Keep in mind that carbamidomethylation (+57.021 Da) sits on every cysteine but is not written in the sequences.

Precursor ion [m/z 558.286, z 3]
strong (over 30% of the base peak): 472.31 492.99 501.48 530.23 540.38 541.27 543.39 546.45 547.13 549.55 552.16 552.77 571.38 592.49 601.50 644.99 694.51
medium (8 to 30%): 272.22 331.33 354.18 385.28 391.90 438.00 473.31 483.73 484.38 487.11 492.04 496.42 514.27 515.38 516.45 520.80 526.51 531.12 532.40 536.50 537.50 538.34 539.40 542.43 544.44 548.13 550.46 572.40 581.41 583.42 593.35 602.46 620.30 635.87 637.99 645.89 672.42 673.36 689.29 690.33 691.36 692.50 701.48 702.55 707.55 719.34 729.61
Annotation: 472.31 y4; 601.50 b10²⁺; 501.48 b8²⁺; 644.99 b11²⁺; 492.99 y10²⁺; 571.38 y5; 473.31 y4+i; 689.29 b4; 385.28 y3; 672.42 y6; 701.48 b12²⁺; 690.33 b4+i; 272.22 y2; 572.40 y5+i
Suggested sequence: RCWWPSGATVSLPR [possible]

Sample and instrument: Recorded for this sample: run type: standard; material: synthetic tryptic peptide pool. Recorded with CID fragmentation (instrument: Orbitrap Fusion ETD). The fragment scans are low resolution (about ±0.5 m/z). These are synthetic peptides, not a digest.